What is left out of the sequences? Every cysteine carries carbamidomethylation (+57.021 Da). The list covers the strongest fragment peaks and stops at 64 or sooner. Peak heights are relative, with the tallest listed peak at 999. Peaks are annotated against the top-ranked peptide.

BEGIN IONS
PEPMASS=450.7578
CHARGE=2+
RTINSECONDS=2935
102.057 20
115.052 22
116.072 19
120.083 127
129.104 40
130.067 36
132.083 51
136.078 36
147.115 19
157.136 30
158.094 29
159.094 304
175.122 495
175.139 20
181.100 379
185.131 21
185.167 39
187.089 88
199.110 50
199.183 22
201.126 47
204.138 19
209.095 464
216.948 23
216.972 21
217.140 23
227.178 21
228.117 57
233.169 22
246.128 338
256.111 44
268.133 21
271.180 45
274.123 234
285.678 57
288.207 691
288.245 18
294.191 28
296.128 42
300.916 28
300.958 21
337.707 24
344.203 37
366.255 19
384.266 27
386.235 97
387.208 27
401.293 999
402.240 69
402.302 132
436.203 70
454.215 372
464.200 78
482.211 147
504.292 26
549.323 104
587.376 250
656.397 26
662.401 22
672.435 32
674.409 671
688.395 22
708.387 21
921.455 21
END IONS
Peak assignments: 102.057 -> a1, 158.094 -> y1-NH3, 159.094 -> imm. W, 175.122 -> y1, 199.110 -> a2, 199.183 -> int(LL-CO), 209.095 -> b2-H2O, 227.178 -> int(LL), 246.128 -> int(SW-CO), 256.111 -> int(SW-H2O), 271.180 -> y2-NH3, 274.123 -> int(SW), 285.678 -> y4-NH3²⁺, 288.207 -> y2, 294.191 -> y4²⁺, 296.128 -> b3-H2O, 337.707 -> y5²⁺, 384.266 -> y3-NH3, 386.235 -> y6²⁺, 387.208 -> int(SWL), 401.293 -> y3, 482.211 -> b4-H2O, 587.376 -> y4, 656.397 -> y5-H2O, 674.409 -> y5, 708.387 -> b6-H2O
Candidates, best first:
#1 EPSWLLR	99%
Modifications: none
Molecular formula: C42H65N11O11
Calculated monoisotopic mass: 899.4865 Da
Error: +16.1 ppm
Matched intensity: 70%
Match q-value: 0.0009
Species: Brochothrix thermosphacta
Measured neutral mass: 899.501 Da
Residues the ladder does not order: none

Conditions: Proteolysis was carried out with trypsin. Spectra were recorded on Q Exactive HF-X using HCD fragmentation.